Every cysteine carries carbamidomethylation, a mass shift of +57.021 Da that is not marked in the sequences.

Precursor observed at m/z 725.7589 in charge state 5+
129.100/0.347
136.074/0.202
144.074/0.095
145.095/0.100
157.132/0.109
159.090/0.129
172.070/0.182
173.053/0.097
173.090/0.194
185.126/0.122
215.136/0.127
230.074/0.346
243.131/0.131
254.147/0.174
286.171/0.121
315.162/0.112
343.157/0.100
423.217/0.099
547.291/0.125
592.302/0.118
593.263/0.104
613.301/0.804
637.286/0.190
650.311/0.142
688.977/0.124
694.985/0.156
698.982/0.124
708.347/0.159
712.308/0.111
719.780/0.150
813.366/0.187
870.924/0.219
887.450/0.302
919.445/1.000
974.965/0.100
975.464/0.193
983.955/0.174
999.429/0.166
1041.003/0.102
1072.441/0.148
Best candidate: DGGLGADGTATSSLAVTAIEPPLDHLAGSHHEPM(ox)KR
Confidence: 60%
Runners-up: nothing close
Explained peaks:
129.100/0.347 <unknown>
136.074/0.202 <unknown>
144.074/0.095 <unknown>
145.095/0.100 <internal TA-CO>
157.132/0.109 <internal LA-CO>
159.090/0.129 <unknown>
172.070/0.182 <unknown>
173.053/0.097 <b2>
173.090/0.194 <internal TA>
185.126/0.122 <internal LA>
215.136/0.127 <internal IE-CO>
230.074/0.346 <b3>
243.131/0.131 <internal IE>
254.147/0.174 <unknown>
286.171/0.121 <internal TAI>
315.162/0.112 <a4>
343.157/0.100 <b4>
423.217/0.099 <internal PPLD>
547.291/0.125 <y4>
592.302/0.118 <unknown>
593.263/0.104 <unknown>
613.301/0.804 <y16³⁺>
637.286/0.190 <unknown>
650.311/0.142 <unknown>
688.977/0.124 <unknown>
694.985/0.156 <unknown>
698.982/0.124 <unknown>
708.347/0.159 <y12²⁺>
712.308/0.111 <unknown>
719.780/0.150 <unknown>
813.366/0.187 <unknown>
870.924/0.219 <y15²⁺>
887.450/0.302 <y16-CH4SO²⁺>
919.445/1.000 <y16²⁺>
974.965/0.100 <y17-H2O²⁺>
975.464/0.193 <y17-NH3²⁺>
983.955/0.174 <unknown>
999.429/0.166 <unknown>
1041.003/0.102 <unknown>
1072.441/0.148 <b13-H2O>

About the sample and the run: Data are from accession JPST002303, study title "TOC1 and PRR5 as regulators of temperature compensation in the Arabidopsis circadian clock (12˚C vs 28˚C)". Sample from Arabidopsis thaliana. Proteins were proteolysed with trypsin. For these measurements the instrument was Orbitrap Exploris 480 and fragmentation was done by HCD.